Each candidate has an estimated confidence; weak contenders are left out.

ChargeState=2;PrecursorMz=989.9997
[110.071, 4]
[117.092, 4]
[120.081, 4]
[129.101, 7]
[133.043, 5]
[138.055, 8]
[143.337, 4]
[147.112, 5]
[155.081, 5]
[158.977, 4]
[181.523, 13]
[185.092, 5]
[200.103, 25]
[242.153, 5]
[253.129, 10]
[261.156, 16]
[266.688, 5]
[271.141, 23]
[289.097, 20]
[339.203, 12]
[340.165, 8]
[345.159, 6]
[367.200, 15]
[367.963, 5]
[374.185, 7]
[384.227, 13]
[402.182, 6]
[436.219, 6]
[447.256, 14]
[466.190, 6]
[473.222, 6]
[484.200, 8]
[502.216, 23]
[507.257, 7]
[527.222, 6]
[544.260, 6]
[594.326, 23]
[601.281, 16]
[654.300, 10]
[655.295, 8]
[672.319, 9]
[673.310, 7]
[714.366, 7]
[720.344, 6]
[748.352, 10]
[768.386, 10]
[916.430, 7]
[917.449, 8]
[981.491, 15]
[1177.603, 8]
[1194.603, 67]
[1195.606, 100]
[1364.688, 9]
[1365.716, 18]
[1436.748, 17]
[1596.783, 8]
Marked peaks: 120.081 imm(F), 129.101 y1-H2O, 133.043 imm(C(cam)), 147.112 y1, 185.092 internal PS, 200.103 b2, 253.129 b3-H2O, 261.156 y2, 271.141 b3, 289.097 internal C[Carbamidomethyl]AG, 339.203 internal AGIP, 345.159 internal ALC[Carbamidomethyl], 367.200 b4-NH3, 384.227 b4, 402.182 internal LC[Carbamidomethyl]AG, 447.256 y4, 502.216 internal PSTTD, 527.222 b5-NH3, 544.260 b5, 594.326 y5, 601.281 internal PSTTDV, 654.300 b7-H2O, 655.295 b7-NH3, 672.319 b7, 768.386 b8-NH3, 917.449 y18-NH3++, 981.491 p-NH3++, 1194.603 y11, 1364.688 y13
Sequences that fit:
#1 QAALC[Carbamidomethyl]AGIPSTTDVFSVNK (almost certain, 99%)
Mods: carbamidomethylation on C5 | Molecular formula: C85H139N23O29S | Monoisotopic mass: 1977.9830 Da | Share of listed intensity explained: 57% | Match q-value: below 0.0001 | Protein's organism: Toxoplasma gondii | Neutral mass: 1977.985 Da

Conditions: The sample derives from Toxoplasma gondii ME49. Recorded for this sample: strain: ME49; extract: in-gel tryptic digest. Digestion: trypsin. The peptides were measured on Orbitrap Eclipse.